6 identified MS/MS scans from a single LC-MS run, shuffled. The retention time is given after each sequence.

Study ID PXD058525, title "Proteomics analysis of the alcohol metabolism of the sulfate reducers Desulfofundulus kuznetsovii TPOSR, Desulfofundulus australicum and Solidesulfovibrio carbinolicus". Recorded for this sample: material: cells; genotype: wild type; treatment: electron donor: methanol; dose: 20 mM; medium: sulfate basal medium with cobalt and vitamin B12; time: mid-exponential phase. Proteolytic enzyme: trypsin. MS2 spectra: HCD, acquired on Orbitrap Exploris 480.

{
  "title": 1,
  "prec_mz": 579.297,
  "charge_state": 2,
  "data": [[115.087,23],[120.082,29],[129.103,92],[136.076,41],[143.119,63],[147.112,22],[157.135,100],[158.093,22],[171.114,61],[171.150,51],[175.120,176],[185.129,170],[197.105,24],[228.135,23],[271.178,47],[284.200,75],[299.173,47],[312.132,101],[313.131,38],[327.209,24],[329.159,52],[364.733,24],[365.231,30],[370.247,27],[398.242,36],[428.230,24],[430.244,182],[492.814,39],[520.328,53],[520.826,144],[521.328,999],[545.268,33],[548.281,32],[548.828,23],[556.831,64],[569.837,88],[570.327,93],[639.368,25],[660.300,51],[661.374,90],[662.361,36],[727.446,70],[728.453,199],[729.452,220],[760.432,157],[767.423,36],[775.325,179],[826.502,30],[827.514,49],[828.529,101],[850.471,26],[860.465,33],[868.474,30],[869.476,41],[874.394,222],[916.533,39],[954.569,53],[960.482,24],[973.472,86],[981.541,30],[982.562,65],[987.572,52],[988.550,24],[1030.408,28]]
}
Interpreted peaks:
175.120  y1 +R
430.244  y4 +PAS
545.268  y5 +D
660.300  y6 +D
775.325  y7 +D
874.394  y8 +V
973.472  y9 +V
185.129  b2 +AL
284.200  b3 +V
158.093  y1-NH3
157.135  a2
Call: ALVVDDDPASR, firm, 99%
Probably co-isolated: VAAGVVITNASR/2 at m/z 579.34, with b2 171.114, b4 299.173, b5 398.242, y5 548.281, y7 760.432
Retention time: 18.1 min

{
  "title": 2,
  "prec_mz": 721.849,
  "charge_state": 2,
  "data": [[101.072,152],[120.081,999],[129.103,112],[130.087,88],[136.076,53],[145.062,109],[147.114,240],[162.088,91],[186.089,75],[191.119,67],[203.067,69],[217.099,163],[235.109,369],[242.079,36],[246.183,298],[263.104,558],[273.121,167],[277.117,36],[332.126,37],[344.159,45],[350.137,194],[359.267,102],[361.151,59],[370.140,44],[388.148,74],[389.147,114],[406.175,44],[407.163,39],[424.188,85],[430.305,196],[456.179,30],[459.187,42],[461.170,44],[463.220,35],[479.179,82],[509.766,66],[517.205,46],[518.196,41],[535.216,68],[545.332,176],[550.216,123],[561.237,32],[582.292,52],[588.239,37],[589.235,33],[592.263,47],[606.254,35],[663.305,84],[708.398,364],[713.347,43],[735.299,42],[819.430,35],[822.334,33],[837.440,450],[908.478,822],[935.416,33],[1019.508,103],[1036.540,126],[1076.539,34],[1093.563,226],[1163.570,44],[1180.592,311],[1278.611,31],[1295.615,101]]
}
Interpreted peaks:
147.114  y1 +K
246.183  y2 +V
359.267  y3 +I
430.305  y4 +A
545.332  y5 +D
708.398  y6 +Y
837.440  y7 +E
908.478  y8 +A
1036.540  y9 +Q
1093.563  y10 +G
1180.592  y11 +S
1295.615  y12 +D
263.104  b2 +FD
350.137  b3 +S
407.163  b4 +G
535.216  b5 +Q
606.254  b6 +A
735.299  b7 +E
129.103  y1-H2O
130.087  y1-NH3
819.430  y7-H2O
1019.508  y9-NH3
509.766  y9-H2O 2+
1076.539  y10-NH3
1163.570  y11-NH3
582.292  y11-NH3 2+
332.126  b3-H2O
389.147  b4-H2O
517.205  b5-H2O
518.196  b5-NH3
588.239  b6-H2O
235.109  a2
145.062  int SG
186.089  int GQ
203.067  int DS
273.121  int SGQ
344.159  int SGQA
388.148  int DSGQ
463.220  int YDAI
479.179  int AEYD
101.072  imm. Q
120.081  imm. F
136.076  imm. Y
Call: FDSGQAEYDAIVK, firm, 99%
Retention time: 27.1 min

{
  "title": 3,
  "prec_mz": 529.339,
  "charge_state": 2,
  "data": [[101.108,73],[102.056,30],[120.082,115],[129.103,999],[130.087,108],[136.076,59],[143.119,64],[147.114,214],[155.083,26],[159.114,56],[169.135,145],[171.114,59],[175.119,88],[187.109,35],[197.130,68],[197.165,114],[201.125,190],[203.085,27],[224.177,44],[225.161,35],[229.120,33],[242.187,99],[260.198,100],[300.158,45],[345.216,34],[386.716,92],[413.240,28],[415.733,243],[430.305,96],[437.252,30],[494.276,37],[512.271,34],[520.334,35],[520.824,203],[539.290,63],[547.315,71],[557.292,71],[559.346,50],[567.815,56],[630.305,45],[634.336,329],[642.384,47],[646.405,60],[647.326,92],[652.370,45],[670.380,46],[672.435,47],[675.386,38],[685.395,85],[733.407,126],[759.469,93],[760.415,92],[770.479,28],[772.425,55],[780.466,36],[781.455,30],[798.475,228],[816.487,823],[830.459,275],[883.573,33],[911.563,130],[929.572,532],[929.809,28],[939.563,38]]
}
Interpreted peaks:
147.114  y1 +K
260.198  y2 +L
430.305  y4 +GL
559.346  y5 +E
672.435  y6 +L
759.469  y7 +S
816.487  y8 +G
929.572  y9 +L
242.187  b2 +KL
685.395  b7
798.475  b8 +L
911.563  b9 +L
129.103  y1-H2O
130.087  y1-NH3
224.177  b2-H2O
225.161  b2-NH3
780.466  b8-H2O
781.455  b8-NH3
101.108  a1
770.479  a8
520.334  precursor-H2O 2+
520.824  precursor-NH3 2+
143.119  int LG-CO
171.114  int LG
201.125  int SL
300.158  int LEG
413.240  int LEGL
102.056  imm. E
Call: KLGSLEGLLK, firm, 99%
Retention time: 27.5 min

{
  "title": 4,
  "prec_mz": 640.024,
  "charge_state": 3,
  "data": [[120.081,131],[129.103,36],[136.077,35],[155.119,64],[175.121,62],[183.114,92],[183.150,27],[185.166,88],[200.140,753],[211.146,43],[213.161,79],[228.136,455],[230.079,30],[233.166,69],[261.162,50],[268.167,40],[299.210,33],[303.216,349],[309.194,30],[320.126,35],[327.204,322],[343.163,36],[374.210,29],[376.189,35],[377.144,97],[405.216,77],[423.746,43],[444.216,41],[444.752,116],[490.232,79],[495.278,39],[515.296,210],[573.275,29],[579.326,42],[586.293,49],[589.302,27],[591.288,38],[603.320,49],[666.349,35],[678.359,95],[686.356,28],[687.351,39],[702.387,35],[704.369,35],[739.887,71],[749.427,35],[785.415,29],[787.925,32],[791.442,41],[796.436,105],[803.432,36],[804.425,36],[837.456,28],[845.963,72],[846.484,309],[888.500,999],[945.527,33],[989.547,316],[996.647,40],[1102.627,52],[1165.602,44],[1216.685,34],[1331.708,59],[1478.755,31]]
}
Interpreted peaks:
175.121  y1 +R
303.216  y2 +K
515.296  y4 +PD
678.359  y5 +Y
791.442  y6 +L
888.500  y7 +P
444.752  y7 2+
989.547  y8 +T
495.278  y8 2+
1102.627  y9 +L
1216.685  y10 +N
1331.708  y11 +D
666.349  y11 2+
1478.755  y12 +F
739.887  y12 2+
796.436  y13 2+ +L
845.963  y14 2+ +V
228.136  b2 +NL
327.204  b3 +V
702.387  b6 +LFD
787.925  y13-NH3 2+
837.456  y14-NH3 2+
309.194  b3-H2O
200.140  a2
299.210  a3
183.150  int PL-CO
185.166  int LV-CO
211.146  int PL
213.161  int LV
230.079  int DN
233.166  int LF-CO
261.162  int LF
343.163  int DNL
374.210  int PLY
376.189  int LFD
377.144  int FDN
490.232  int LFDN
586.293  int PLYPD
120.081  imm. F
136.077  imm. Y
Call: NLVLFDNLTPLYPDKR, firm, 99%
Retention time: 39.4 min

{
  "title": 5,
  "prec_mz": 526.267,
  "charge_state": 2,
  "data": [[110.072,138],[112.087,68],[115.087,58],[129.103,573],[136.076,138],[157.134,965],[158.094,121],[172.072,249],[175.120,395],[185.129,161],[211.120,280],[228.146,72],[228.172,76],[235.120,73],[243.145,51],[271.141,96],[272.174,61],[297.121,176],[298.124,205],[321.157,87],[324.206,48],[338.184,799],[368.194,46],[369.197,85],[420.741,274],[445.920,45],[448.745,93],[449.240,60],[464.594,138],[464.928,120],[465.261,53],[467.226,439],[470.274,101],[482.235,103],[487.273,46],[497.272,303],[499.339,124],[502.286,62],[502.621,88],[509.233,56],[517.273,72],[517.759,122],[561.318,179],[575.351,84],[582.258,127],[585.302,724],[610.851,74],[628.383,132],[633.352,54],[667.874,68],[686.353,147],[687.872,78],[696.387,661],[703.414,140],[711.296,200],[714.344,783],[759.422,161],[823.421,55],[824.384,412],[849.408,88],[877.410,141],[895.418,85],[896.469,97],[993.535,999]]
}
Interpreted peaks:
175.120  y1 +R
338.184  y2 +Y
467.226  y3 +E
582.258  y4 +D
711.296  y5 +E
824.384  y6 +I
228.146  b2 +AR
470.274  b4 +IE
585.302  b5 +D
714.344  b6 +E
877.410  b7 +Y
158.094  y1-NH3
321.157  y2-NH3
482.235  y7-NH3 2+
211.120  b2-NH3
324.206  b3-NH3
686.353  a6
849.408  a7
112.087  imm. R-NH3
136.076  imm. Y
Call: ARIEDEYR, firm, 99%
Probably co-isolated: AIGNVKPHMEVKPR/3 at m/z 525.97, with b2 185.129, y2 272.174, y4 499.339, y5 628.383, y6 759.422, y8 993.535
Retention time: 12.4 min

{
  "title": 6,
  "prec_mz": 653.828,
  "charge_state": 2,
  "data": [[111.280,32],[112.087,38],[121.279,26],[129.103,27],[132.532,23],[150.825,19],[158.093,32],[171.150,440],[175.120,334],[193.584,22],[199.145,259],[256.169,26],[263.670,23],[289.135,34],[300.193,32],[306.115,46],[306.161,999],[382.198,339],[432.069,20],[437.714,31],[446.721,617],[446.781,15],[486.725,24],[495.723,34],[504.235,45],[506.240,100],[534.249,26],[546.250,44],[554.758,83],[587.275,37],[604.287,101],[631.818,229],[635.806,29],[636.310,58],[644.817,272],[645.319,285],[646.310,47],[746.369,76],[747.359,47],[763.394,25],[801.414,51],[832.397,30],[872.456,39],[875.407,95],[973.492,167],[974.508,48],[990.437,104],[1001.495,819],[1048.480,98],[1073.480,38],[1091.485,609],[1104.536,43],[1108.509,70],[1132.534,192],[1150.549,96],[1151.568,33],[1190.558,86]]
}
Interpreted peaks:
175.120  y1 +R
306.161  y2 +M
506.240  y4 +AE
763.394  y6 +TR
382.198  y6 2+
446.721  y7 2+ +E
504.235  y8 2+ +D
1108.509  y9 +T
554.758  y9 2+
604.287  y10 2+ +V
199.145  b2 +VV
300.193  b3 +T
801.414  b7
872.456  b8 +A
1001.495  b9 +E
1132.534  b10 +M
158.093  y1-NH3
289.135  y2-NH3
746.369  y6-NH3
875.407  y7-NH3
437.714  y7-H2O 2+
990.437  y8-NH3
495.723  y8-NH3 2+
1091.485  y9-NH3
546.250  y9-NH3 2+
1190.558  y10-NH3
171.150  a2
1104.536  a10
644.817  precursor-H2O 2+
112.087  imm. R-NH3
645.319  precursor-H2O 2+ isotope
Call: VVTDETRAEMR, firm, 99%
Retention time: 11.7 min